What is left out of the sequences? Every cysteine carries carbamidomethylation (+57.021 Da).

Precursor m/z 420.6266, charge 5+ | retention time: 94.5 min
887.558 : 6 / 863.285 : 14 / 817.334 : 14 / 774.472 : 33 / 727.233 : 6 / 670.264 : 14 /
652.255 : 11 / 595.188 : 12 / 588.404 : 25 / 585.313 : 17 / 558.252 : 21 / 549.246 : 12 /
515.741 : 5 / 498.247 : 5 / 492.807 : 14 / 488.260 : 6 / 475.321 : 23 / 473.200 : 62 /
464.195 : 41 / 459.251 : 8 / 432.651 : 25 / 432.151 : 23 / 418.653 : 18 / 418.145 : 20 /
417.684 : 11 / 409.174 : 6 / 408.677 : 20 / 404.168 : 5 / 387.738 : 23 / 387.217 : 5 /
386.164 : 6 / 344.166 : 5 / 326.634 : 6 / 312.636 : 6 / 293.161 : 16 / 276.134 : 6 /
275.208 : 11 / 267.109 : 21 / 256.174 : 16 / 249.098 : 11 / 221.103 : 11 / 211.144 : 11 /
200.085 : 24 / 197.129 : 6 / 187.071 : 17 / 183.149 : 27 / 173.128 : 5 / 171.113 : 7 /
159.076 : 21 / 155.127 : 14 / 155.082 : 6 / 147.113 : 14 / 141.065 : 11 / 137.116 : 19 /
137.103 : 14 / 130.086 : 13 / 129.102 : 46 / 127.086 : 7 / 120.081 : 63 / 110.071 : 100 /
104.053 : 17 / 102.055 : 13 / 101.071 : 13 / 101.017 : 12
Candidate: EHHEHFQIGPLGEISLKK (firm, 99%)
Chemical formula: C95H147N27O27
Error: +0.3 ppm
Intensity explained: 66%
Protein: Protocadherin Fat 1 (FAT1, Q14517)
Protein positions: 2122-2139
Organism: Homo sapiens
Measured neutral mass: 2098.097 Da
Peak labels: 110.071 [immonium H], 120.081 [immonium F], 473.200 [b7²⁺], 129.102 [y1-H2O], 464.195 [b7-H2O²⁺], 774.472 [y7], 183.149 [int. PL-CO], 588.404 [y5], 387.738 [y7²⁺], 475.321 [y4], 558.252 [b9²⁺], 159.076 [int. GE-CO], 267.109 [b2], 187.071 [int. GE], 670.264 [b5], 492.807 [y9²⁺], 147.113 [y1], 817.334 [b6], 102.055 [a1], 130.086 [y1-NH3], 101.071 [immonium Q], 549.246 [b9-H2O²⁺], 275.208 [y2], 211.144 [int. PL], 652.255 [b5-H2O], 249.098 [b2-H2O], 171.113 [int. IG], 127.086 [int. GP-CO], 155.082 [int. GP], 409.174 [b6²⁺], 326.634 [b5-H2O²⁺], 887.558 [y8], 276.134 [int. FQ], 404.168 [b3]

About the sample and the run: Species sampled: Homo sapiens. Conditions of this sample: material: cultured cells; method: SILAC triplex (light, medium, heavy), Q Exactive HCD DDA; mixed cell types: embryonic stem cells, embryonic stem cell-derived MSC, bone marrow-derived MSC; extract: cytosolic protein fraction; fraction: 7. Proteolytic enzyme: trypsin. MS2 fragmentation method: HCD.